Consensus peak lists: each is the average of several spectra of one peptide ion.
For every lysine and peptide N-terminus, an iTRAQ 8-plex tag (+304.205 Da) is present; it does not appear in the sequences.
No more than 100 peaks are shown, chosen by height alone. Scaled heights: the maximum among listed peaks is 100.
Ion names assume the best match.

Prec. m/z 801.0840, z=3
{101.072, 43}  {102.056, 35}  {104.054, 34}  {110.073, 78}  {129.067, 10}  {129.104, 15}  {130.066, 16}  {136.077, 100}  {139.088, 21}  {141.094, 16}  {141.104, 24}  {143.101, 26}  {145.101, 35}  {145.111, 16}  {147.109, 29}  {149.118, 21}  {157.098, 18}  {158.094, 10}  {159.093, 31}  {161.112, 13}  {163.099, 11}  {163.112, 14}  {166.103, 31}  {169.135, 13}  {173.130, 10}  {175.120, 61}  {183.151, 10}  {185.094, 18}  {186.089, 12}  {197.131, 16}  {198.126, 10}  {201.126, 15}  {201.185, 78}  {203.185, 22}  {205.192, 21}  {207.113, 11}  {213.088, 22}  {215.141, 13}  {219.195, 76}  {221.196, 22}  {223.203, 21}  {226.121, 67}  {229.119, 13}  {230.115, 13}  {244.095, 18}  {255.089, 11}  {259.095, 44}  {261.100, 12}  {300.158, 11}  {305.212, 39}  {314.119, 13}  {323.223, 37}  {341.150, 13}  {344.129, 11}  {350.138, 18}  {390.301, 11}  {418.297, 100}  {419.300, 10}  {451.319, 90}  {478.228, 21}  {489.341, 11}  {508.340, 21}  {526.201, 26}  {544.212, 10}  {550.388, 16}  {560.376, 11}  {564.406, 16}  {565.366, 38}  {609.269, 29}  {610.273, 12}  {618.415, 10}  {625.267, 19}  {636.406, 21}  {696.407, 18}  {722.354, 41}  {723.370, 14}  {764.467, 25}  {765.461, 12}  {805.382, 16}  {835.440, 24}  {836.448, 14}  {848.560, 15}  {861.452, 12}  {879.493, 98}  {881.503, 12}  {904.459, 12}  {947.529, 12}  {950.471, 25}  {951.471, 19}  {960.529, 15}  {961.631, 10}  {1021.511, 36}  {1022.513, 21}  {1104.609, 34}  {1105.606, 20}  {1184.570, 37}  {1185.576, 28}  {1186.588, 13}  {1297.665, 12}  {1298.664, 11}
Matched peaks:
- 175.120: y1 +R
- 478.228: y4 +SSE
- 609.269: y5 +M
- 722.354: y6 +I
- 835.440: y7 +I
- 950.471: y8 +D
- 1021.511: y9 +A
- 1184.570: y10 +Y
- 1297.665: y11 +L
- 418.297: b1 +L
- 565.366: b2 +F
- 636.406: b3 +A
- 764.467: b4 +Q
- 879.493: b5 +D
- 1104.609: b7 +PQ
- 158.094: y1-NH3
- 390.301: a1
- 300.158: int ADI
- 341.150: int QDP
- 350.138: int YAD
- 101.072: imm(Q)
- 102.056: imm(E)
- 104.054: imm(M)
- 136.077: imm(Y)
- 305.212: tag ion
- 419.300: b1 13C
- 610.273: y5 13C
- 765.461: b4 13C
- 836.448: y7 13C
- 951.471: y8 13C
- 1022.513: y9 13C
- 1105.606: b7 13C
- 1185.576: y10 13C
- 1186.588: y10 13C2
- 1298.664: y11 13C
Candidate: LFAQDPQLYADIIMSSER - 0.99
Modified residues: only the fixed ones
Chemical formula: C100[13C]7H169N26[15N]O33S
Calculated monoisotopic mass: 2400.2302 Da
Share of listed intensity explained: 43%
Bonds covered: 14 of 17
Protein's organism: Escherichia coli
Order not fixed by the main ion series: P6-Q7, S15-E17

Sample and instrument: The sample originates from Escherichia coli. The technique used to fragment the peptides was HCD.